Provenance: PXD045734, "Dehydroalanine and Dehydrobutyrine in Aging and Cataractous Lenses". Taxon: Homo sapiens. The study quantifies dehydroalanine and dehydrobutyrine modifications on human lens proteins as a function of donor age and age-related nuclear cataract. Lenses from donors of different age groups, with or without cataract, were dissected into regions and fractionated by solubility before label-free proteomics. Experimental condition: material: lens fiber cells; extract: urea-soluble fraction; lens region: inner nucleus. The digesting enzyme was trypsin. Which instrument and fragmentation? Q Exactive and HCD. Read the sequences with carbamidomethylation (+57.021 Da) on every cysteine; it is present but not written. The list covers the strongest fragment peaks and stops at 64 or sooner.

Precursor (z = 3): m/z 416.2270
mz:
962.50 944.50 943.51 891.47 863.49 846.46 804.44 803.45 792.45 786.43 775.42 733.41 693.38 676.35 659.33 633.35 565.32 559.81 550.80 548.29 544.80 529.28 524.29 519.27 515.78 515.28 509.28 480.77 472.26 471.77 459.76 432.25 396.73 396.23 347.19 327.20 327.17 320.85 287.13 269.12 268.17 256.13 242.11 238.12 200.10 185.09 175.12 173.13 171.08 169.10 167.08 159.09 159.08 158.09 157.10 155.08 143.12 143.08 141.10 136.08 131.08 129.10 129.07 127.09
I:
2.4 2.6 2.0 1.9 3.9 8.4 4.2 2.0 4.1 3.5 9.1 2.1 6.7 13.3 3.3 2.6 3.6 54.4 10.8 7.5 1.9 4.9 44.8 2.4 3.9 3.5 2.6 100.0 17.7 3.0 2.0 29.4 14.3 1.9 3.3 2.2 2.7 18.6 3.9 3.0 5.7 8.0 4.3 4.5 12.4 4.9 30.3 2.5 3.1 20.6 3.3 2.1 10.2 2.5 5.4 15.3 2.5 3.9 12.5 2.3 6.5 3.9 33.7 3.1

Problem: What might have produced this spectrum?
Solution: GAASPAVQSFRR
Assignment confidence: near certain

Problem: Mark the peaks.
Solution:
y8^2+: 480.77
y10^2+: 559.81
y9^2+: 524.29
b2: 129.07
y1: 175.12
y7^2+: 432.25
int. PA: 169.10
y8-17^2+: 472.26
y6^2+: 396.73
y5-17: 676.35
int. PA-28: 141.10
b3: 200.10
y10-18^2+: 550.80
int. AS: 159.08
y6-17: 775.42
y7-17: 846.46
int. ASP: 256.13
y4-17: 548.29
y5: 693.38
int. AS-28: 131.08
int. PAV: 268.17
int. SP-28: 157.10
int. SP: 185.09
int. ASP-18: 238.12
y6: 792.45
int. AA: 143.08
b4: 287.13
y9-17^2+: 515.78
y7: 863.49
y4: 565.32
y9-18^2+: 515.28
int. SP-18: 167.08
y5^2+: 347.19
y8-18^2+: 471.77
b4-18: 269.12
int. AASP: 327.17
y1-17: 158.09
int. QSFR: 519.27
y8-17: 943.51
int. PAVQ: 396.23

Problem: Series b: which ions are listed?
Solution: b2, b3 and b4.

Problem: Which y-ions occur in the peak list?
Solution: y1, y4, y5, y6, y7, y8, y9 and y10.